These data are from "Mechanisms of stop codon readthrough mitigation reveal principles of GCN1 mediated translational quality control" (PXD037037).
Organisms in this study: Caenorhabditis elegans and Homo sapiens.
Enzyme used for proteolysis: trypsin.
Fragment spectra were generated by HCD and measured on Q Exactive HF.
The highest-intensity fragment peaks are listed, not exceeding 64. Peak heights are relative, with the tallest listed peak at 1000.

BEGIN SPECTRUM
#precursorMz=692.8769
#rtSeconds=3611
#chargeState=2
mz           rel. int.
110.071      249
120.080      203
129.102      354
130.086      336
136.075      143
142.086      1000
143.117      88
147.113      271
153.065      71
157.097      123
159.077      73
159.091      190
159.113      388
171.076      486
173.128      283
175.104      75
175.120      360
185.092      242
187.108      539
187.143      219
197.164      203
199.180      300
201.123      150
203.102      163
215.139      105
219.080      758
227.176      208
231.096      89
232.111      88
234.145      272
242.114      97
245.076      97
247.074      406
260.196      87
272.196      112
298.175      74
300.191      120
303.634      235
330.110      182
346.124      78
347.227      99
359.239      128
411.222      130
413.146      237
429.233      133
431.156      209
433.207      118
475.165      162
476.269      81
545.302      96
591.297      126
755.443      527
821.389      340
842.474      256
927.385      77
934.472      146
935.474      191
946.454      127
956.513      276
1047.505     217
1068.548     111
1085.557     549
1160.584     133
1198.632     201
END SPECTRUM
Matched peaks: 175.120 = y1 +R | 359.239 = y3 +AL | 545.302 = y5 +GE | 755.443 = y7 +PL | 842.474 = y8 +S | 956.513 = y9 +N | 1085.557 = y10 +E | 1198.632 = y11 +L | 300.191 = b2 +K(+58.01)L | 429.233 = b3 +E | 411.222 = b3-H2O | 159.113 = a1 | 272.196 = a2 | 298.175 = internal SPL
Peptide candidates:
- K(+58.01)LENSPLGEALR	likely
Precursor neutral mass: 1383.739 Da